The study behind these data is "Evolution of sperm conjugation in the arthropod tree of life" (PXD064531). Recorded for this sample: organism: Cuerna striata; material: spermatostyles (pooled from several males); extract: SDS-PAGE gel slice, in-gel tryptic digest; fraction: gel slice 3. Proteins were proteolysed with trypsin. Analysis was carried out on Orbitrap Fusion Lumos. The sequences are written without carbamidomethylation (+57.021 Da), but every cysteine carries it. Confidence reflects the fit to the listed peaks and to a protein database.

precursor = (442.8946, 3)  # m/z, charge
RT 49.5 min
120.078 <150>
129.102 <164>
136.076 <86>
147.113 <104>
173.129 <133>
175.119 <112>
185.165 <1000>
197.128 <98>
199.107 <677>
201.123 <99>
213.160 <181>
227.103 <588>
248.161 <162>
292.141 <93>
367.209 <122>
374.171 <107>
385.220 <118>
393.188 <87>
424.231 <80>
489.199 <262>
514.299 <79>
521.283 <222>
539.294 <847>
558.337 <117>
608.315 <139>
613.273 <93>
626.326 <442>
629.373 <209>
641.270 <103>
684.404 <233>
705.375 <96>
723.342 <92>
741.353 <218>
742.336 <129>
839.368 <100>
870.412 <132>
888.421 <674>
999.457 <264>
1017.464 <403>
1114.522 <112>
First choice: VIPEFDSPGHTK
Est. probability: 99%
Modified residues: none
Calculated mass: 1325.6616 Da
Precursor error: +0.3 ppm
Share of listed intensity explained: 80%
Ion assignments:
m/z 185.17: a2
m/z 539.29: y5
m/z 199.11: internal PE-CO
m/z 888.42: y8
m/z 227.10: internal PE
m/z 626.33: y6
m/z 1017.46: y9
m/z 999.46: y9-H2O
m/z 489.20: internal PEFD
m/z 521.28: y5-H2O
m/z 741.35: y7
m/z 213.16: b2
m/z 129.10: y1-H2O
m/z 248.16: y2
m/z 608.32: y6-H2O
m/z 870.41: y8-H2O
m/z 367.21: y3-H2O
m/z 385.22: y3
m/z 1114.52: y10
m/z 374.17: internal PEF
m/z 147.11: y1
m/z 292.14: internal PGH
m/z 723.34: y7-H2O
m/z 393.19: internal PGHT
m/z 424.23: y4-H2O